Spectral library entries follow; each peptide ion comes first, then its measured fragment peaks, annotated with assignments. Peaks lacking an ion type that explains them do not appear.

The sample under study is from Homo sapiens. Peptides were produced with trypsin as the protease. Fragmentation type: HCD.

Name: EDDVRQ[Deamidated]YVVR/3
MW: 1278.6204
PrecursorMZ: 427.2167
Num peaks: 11
102.055 68 a1
136.076 100 immonium Y
175.119 77 y1
227.066 15 b2-H2O
274.187 25 y2
373.255 24 y3
411.235 36 y6++
460.770 56 y7++
518.282 30 y8++
575.795 19 y9++
726.304 18 b6-H2O
How sure: 0.99